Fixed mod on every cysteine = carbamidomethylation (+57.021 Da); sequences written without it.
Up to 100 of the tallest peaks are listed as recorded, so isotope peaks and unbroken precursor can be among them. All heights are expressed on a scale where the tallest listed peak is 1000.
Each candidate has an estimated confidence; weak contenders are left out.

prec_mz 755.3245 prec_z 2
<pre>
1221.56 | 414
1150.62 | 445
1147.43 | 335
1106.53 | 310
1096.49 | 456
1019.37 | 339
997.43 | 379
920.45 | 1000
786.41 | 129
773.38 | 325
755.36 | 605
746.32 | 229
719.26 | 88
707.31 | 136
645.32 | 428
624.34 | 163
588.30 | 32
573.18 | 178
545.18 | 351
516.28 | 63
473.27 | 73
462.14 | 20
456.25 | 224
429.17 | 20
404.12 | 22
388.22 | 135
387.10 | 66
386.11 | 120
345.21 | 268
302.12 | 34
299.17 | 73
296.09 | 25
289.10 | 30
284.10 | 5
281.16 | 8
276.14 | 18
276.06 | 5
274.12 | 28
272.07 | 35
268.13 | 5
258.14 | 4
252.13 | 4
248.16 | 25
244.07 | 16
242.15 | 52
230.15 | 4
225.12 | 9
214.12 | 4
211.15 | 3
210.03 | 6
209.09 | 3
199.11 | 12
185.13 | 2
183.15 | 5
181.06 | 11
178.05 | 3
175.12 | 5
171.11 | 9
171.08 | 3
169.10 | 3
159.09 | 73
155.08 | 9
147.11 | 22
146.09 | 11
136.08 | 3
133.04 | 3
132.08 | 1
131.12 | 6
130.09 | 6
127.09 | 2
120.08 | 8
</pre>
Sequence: QCDWFQGDQPTK (0.99)
Molecular formula: C65H92N18O22S
Monoisotopic mass: 1508.6354 Da
Bond coverage: 10 of 11
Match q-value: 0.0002
Observed mass: 1508.634 Da
Marked peaks: 147.11 y1, 248.16 y2, 345.21 y3, 473.27 y4, 588.30 y5, 645.32 y6, 773.38 y7, 920.45 y8, 1106.53 y9, 1221.56 y10, 289.10 b2, 404.12 b3, 130.09 y1-17, 230.15 y2-18, 456.25 y4-17, 272.07 b2-17, 386.11 b3-18, 387.10 b3-17, 573.18 b4-17, 719.26 b5-18, 1019.37 b8-18, 1147.43 b9-18, 746.32 prec-18^2, 171.11 int(PT-28), 199.11 int(PT), 274.12 int(DW-28), 276.06 int(CD), 276.14 int(FQ), 302.12 int(DW), 429.17 int(QGDQ), 462.14 int(CDW), 120.08 immonium F, 133.04 immonium C(cam), 159.09 immonium W

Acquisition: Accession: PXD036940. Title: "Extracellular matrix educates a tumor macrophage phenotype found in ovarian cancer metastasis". The sample was sourced from Homo sapiens. Recorded for this sample: clinical group: ovarian cancer metastasis; extract: ECM enrichment, urea solubilization, trypsin digest. The proteins underwent trypsin digestion. Source instrument: Q Exactive.